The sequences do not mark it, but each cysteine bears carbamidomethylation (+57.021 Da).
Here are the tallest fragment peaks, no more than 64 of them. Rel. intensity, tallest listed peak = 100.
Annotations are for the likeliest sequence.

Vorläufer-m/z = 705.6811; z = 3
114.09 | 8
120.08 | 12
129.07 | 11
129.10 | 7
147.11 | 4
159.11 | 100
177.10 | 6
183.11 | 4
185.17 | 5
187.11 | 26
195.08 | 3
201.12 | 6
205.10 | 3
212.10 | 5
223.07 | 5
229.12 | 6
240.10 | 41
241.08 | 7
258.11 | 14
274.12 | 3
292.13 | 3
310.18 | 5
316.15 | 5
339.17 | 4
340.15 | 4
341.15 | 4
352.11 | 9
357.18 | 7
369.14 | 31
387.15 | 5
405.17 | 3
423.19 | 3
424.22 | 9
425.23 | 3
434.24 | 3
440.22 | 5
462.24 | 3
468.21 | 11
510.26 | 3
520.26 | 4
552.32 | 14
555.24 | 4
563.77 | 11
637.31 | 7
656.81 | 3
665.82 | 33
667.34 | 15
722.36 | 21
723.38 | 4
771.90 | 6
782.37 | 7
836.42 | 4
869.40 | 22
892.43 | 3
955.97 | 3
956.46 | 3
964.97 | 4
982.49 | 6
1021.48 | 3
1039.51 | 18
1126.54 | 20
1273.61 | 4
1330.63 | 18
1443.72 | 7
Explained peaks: 147.11 [y(1) +K]; 310.18 [y(2) +Y]; 424.22 [y(3) +N]; 552.32 [y(4) +K]; 667.34 [y(5) +D]; 782.37 [y(6) +D]; 869.40 [y(7) +S]; 982.49 [y(8) +L]; 1039.51 [y(9) +G]; 520.26 [y(9)++]; 1126.54 [y(10) +S]; 563.77 [y(10)++]; 1273.61 [y(11) +F]; 637.31 [y(11)++]; 1330.63 [y(12) +G]; 665.82 [y(12)++]; 1443.72 [y(13) +I]; 722.36 [y(13)++]; 771.90 [y(14)++ +V]; 836.42 [y(15)++ +Q(+0.98)]; 964.97 [y(17)++ +EQ]; 187.11 [b(2) +SV]; 316.15 [b(3) +E]; 129.10 [y(1)-H2O]; 656.81 [y(12)-H2O++]; 955.97 [y(17)-H2O++]; 956.46 [y(17)-NH3++]; 555.24 [b(5)-H2O]; 159.11 [a(2)]; 177.10 [internal GF-CO]; 183.11 [internal LS-H2O]; 201.12 [internal LS]; 205.10 [internal GF]; 229.12 [internal VE]; 240.10 [internal EQ-H2O]; 258.11 [internal EQ]; 274.12 [internal GFS-H2O]; 292.13 [internal GFS]; 339.17 [internal VEQ-H2O]; 357.18 [internal VEQ]; 369.14 [internal EQQ(+0.98)-H2O]; 387.15 [internal EQQ(+0.98)]; 120.08 [imm F]
Best candidate: SVEQQ(+0.98)VIGFSGLSDDKNYK (confidence 0.95)
Mods: deamidation on Q5
Chemical formula: C92H143N23O34
Explained intensity: 83%
Cleavages seen: 17 of 18
From protein: BAG family molecular chaperone regulator 5 (BAG5, Q9UL15)
Neutral mass: 2114.021 Da
Residues the ladder does not order: S1-V2

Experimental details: The sample was prepared from Homo sapiens. Proteins were digested with trypsin. Fragmented using HCD.